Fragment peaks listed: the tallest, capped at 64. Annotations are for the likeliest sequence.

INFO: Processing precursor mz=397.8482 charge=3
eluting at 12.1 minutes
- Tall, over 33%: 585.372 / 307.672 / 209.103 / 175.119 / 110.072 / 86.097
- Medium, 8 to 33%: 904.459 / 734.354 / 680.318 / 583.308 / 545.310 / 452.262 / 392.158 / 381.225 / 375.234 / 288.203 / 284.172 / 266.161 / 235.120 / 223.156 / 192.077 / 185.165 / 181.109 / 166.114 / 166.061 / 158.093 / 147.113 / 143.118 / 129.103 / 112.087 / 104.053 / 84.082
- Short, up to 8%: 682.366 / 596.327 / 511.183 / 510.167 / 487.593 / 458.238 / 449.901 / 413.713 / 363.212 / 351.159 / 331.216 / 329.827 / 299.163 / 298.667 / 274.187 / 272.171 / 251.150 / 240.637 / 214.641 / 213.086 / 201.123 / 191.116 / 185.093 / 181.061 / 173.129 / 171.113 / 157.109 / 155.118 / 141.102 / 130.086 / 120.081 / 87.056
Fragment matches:
- 147.113: y1 +K
- 284.172: y2 +H
- 381.225: y3 +P
- 191.116: y3++
- 452.262: y4 +A
- 583.308: y5 +M
- 682.366: y6 +V
- 510.167: b4
- 129.103: y1-H2O
- 130.086: y1-NH3
- 266.161: y2-H2O
- 363.212: y3-H2O
- 87.056: a1
- 84.082: K-NH3 immonium
- 104.053: M immonium
- 110.072: H immonium
Call: NM[Oxidation]TM[Oxidation]VMAPHK (very strong, 99%)
Mods: oxidation on M2 and oxidation on M4; Elemental formula: C48H82N14O15S3; Calculated mass: 1190.5246 Da; Bonds covered: 6 of 9; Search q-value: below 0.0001; Residues the ladder does not order: N1-M4

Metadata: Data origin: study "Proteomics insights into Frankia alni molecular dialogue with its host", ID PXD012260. organism=Frankia alni ACN14a. The sample: strain: ACN14a. The digest was prepared with trypsin. The instrument in this experiment was Q Exactive.